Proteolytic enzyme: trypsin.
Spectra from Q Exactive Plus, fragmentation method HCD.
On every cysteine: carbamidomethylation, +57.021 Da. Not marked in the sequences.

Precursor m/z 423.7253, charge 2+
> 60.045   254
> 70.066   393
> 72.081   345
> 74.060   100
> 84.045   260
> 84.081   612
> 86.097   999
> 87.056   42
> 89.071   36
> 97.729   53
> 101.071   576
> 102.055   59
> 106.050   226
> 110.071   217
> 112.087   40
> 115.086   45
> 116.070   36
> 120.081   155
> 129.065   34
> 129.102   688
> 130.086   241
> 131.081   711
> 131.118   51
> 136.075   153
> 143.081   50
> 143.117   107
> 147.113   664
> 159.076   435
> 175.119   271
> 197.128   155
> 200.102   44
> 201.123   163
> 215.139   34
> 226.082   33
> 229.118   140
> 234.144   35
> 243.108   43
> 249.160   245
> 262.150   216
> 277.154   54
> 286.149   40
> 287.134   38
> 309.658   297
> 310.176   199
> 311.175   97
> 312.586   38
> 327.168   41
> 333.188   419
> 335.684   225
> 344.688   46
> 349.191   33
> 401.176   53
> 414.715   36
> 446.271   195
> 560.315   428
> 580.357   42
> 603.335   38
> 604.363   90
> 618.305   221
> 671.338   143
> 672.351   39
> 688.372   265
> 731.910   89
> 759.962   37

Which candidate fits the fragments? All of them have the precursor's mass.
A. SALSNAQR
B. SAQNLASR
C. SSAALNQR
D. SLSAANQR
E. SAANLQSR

(B)
Per candidate, the matched b and y ions number 4 for A, 10 for B, 1 for C, 2 for D and 5 for E.

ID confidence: very high
Assigned peaks: a1 at 60.05, imm. Q-17 at 84.05, imm. L/I at 86.10, imm. N at 87.06, imm. Q at 101.07, imm. R-17 at 112.09, a2 at 131.08, b2 at 159.08, y1 at 175.12, y2 at 262.15, b3 at 287.13, y3 at 333.19, y6-18^2+ at 335.68, y6^2+ at 344.69, b4 at 401.18, precursor-18^2+ at 414.72, y4 at 446.27, y5 at 560.32, y6 at 688.37